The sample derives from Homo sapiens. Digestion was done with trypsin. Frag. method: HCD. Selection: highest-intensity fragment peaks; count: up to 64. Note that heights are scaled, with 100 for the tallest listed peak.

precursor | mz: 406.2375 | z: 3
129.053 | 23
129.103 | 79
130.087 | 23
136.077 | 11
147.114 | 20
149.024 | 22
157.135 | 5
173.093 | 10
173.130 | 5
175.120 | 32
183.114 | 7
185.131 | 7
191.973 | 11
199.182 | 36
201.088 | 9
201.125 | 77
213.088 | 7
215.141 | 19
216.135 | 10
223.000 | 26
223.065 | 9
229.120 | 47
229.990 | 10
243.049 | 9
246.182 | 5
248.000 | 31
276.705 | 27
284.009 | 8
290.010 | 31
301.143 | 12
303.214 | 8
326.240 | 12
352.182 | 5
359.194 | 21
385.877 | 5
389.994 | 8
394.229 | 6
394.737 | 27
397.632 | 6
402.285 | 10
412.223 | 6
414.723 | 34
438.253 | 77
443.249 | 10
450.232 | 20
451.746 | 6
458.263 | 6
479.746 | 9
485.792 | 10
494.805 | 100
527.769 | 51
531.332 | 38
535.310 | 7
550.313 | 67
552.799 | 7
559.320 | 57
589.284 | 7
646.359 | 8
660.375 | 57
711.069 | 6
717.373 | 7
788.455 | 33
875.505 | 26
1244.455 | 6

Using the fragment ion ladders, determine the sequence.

The 3+ precursor at m/z 406.2375 corresponds to a neutral mass of 1215.691 Da.

y series, reading in from the C-terminus, initial value water plus a proton (19.018):
y1 175.120: +156.102 = R
y2 303.214: +128.094 = K
y3 402.285: +99.071 = V
y4 531.332: +129.047 = E
y5 660.375: +129.043 = E
y6 788.455: +128.080 = K
y7 875.505: +87.050 = S
From the final y ion to the whole peptide (MH+): 341.19 = residues left unassigned

These singly charged ions give only part of the sequence: [341.19]SKEEVKR.

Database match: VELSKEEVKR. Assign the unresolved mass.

- VEL: calculated 341.195, observed 341.19
The peptide's calculated mass is 1215.682 Da.

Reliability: 99%
Fragment matches:
175.120 y1
201.125 a2
216.135 int(SK)
229.120 b2
303.214 y2
394.737 y6^2+
402.285 y3
438.253 y7^2+
458.263 int(ELSK)
485.792 y8-H2O^2+
494.805 y8^2+
531.332 y4
550.313 y9-H2O^2+
559.320 y9^2+
660.375 y5
788.455 y6
875.505 y7